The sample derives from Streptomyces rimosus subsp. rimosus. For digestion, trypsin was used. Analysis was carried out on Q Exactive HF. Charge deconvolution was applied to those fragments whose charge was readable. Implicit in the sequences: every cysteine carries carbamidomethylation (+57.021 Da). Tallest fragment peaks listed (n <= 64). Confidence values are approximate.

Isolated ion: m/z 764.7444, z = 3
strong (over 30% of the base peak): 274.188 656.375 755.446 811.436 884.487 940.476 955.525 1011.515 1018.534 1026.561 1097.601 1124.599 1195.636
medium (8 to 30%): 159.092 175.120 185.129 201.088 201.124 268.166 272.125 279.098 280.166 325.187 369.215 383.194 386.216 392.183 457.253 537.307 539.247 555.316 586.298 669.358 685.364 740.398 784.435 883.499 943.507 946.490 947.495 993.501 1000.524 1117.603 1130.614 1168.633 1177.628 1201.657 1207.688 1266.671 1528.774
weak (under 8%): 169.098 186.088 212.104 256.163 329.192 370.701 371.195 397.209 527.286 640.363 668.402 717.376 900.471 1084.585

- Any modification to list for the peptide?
  The answer is no.

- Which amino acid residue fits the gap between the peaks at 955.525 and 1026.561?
  That is a gap of 71.036, so it matches alanine (A) (residue mass 71.037).

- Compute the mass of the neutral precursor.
  Using (m/z − 1.00728) × 3, the mass is 2291.211 Da.

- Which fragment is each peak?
  175.120: y1, 185.129: int(AL), 186.088: b2, 201.088: int(AE), 268.166: int(PVA), 272.125: int(AAE), 274.188: y2, 280.166: y5++, 371.195: int(ALDA), 383.194: int(PVAD), 397.209: int(AEVP), 539.247: b6-NH3, 656.375: y6, 669.358: b7, 740.398: b8, 755.446: y7, 811.436: b9, 884.487: y8, 940.476: b10, 955.525: y9, 993.501: b11-H2O, 1011.515: b11, 1026.561: y10, 1097.601: y11, 1124.599: b12, 1168.633: y12, 1177.628: b13-H2O, 1195.636: b13, 1266.671: b14

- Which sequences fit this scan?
  - QGALDAIAAEAIAAAAEVPVADVR (prob. 99%)

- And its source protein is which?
  Probable DNA ligase (lig, A0ABY3ZCL1), residues 126 to 149.

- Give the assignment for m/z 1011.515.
  The m/z 1011.515 peak is b11, meaning the first 11 residues (QGALDAIAAEA), charge 1+.